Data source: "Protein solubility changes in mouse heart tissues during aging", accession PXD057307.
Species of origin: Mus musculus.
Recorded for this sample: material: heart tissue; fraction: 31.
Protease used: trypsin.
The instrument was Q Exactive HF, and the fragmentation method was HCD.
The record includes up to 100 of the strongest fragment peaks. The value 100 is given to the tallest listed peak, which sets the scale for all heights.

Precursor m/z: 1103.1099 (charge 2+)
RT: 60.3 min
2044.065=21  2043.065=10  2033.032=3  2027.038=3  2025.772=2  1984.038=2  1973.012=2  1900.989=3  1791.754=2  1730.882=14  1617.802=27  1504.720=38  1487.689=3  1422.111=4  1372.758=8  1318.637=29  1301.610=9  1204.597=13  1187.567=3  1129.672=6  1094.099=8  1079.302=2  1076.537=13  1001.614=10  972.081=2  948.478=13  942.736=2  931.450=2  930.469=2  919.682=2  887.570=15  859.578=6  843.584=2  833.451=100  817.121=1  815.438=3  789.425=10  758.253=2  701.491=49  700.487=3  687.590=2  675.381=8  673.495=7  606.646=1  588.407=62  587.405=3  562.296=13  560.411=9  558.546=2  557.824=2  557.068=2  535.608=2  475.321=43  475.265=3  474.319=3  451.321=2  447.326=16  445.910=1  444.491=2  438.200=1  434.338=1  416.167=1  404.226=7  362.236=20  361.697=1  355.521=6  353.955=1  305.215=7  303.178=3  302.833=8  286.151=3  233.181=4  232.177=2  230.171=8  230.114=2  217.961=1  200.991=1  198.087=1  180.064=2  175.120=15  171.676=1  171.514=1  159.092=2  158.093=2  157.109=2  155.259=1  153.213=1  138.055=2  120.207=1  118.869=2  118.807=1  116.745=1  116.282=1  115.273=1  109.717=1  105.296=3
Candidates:
- (tmtpro)-GLLLWNQQDGTLSATQR | 99%
PTMs: a TMTpro tag on the N-terminus
Monoisotopic mass: 2204.1874 Da
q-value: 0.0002
Source protein: ER membrane protein complex subunit 10 (Emc10, Q3TAS6)
Species: Mus musculus
Precursor neutral mass: 2204.205 Da
Annotated peaks:
833.451: y8
588.407: b3
701.491: b4
475.321: b2
1504.720: y13
1318.637: y12
1617.802: y14
362.236: b1
447.326: a2
175.120: y1
887.570: b5
1730.882: y15
562.296: y5
1076.537: y10
948.478: y9
1204.597: y11
1001.614: b6
560.411: a3
1301.610: y12-NH3
1094.099: prec-H2O++
675.381: y6
1372.758: b9
305.215: whole tag
673.495: a4
404.226: y3
1129.672: b7
859.578: a5
815.438: y8-H2O
1487.689: y13-NH3
286.151: y2-NH3
475.265: y4
1187.567: y11-NH3
303.178: y2
158.093: y1-NH3
931.450: y9-NH3
230.114: TQ internal
159.092: imm(W)
930.469: y9-H2O
157.109: y1-H2O